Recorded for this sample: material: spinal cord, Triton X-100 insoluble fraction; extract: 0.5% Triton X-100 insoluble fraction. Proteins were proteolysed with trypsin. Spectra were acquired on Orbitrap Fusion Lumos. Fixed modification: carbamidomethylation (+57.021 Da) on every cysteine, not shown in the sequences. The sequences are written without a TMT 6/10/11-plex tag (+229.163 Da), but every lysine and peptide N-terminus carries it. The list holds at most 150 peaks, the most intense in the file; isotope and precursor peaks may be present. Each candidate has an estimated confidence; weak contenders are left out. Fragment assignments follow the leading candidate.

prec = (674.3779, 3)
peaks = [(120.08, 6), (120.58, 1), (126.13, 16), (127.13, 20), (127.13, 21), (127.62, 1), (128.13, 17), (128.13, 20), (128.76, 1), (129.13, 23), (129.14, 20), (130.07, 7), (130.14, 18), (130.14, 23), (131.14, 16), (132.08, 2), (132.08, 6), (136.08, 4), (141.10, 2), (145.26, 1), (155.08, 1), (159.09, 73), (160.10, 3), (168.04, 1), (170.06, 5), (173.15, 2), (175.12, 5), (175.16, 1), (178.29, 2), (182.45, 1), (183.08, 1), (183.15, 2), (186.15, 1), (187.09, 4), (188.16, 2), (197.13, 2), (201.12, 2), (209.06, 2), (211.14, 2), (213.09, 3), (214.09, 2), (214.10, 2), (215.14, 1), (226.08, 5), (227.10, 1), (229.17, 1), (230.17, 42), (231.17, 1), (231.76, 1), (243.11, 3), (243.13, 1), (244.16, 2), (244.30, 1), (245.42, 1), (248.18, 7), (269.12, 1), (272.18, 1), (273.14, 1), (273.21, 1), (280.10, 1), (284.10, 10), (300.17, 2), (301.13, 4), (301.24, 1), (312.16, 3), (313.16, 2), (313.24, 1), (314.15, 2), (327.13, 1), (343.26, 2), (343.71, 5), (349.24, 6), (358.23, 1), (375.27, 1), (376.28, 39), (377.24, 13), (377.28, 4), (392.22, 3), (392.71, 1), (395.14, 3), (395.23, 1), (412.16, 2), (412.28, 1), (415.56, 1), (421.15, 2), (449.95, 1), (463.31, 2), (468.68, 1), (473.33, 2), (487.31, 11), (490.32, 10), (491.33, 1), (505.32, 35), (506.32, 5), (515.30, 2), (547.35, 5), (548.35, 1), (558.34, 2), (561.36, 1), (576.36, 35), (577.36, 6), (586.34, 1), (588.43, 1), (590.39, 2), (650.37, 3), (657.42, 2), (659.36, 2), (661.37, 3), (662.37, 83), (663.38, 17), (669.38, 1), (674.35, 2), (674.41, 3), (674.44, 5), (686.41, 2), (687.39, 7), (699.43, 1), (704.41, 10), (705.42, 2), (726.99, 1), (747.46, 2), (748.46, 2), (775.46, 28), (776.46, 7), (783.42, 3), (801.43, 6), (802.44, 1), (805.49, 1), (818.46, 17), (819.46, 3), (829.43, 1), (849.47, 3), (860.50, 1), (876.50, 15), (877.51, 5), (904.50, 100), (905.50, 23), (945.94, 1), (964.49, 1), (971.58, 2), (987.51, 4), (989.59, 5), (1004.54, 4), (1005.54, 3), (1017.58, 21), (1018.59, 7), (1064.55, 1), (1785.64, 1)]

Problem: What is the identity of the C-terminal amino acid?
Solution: Residue: lysine (K).

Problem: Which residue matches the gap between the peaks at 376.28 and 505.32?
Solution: The difference is 129.04, which corresponds to glutamate (E), residue mass 129.04.

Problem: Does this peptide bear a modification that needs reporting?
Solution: No, none to report.

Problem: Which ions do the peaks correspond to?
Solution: y1 (376.28), y2 (505.32), y3 (576.36), y4 (704.41), y5 (818.46), y6 (1004.54), b1 (377.24), b2 (490.32), b3 (547.35), b4 (662.37), b5 (775.46), b6 (904.50), b7 (1017.58), y2-H2O (487.31), y2-H2O 2+ (244.16), y3-H2O (558.34), y4-H2O (686.41), y4-NH3 (687.39), y4-H2O 2+ (343.71), y5-NH3 (801.43), y6-NH3 (987.51), a1 (349.24), a5 (747.46), a6 (876.50), a7 (989.59), IE-CO internal (215.14), NQ internal (243.11), IE internal (243.13), IW-CO internal (272.18), WN-CO internal (273.14), IW internal (300.17), WN internal (301.13), NQA internal (314.15), imm F (120.08), imm W (159.09), whole tag (230.17), tag reporter (126.13), tag reporter (127.13), tag reporter (127.13), tag reporter (128.13), tag reporter (128.13), tag reporter (129.13), tag reporter (129.14), tag reporter (130.14), tag reporter (130.14), tag reporter (131.14), imm W isotope (160.10), whole tag isotope (231.17), y1 isotope (377.28), b2 isotope (491.33), y2 isotope (506.32), b3 isotope (548.35), y3 isotope (577.36), b4 isotope (663.38), y4 isotope (705.42), a5 isotope (748.46), b5 isotope (776.46), y5-NH3 isotope (802.44), y5 isotope (819.46), a6 isotope (877.51), b6 isotope (905.50), y6 isotope (1005.54), b7 isotope (1018.59)

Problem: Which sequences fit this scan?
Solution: FLGDIEIWNQAEK
Probability: 99%

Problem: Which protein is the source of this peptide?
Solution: Threonine--tRNA ligase 1, cytoplasmic (Tars1, Q9D0R2), residues 504 to 516.

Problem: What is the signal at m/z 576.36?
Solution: m/z: 576.36 | Ion: y3 | Description: the last 3 residues (AEK), charge 1+

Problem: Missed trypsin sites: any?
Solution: There are none.

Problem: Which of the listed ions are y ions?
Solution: y1, y2, y3, y4, y5 and y6.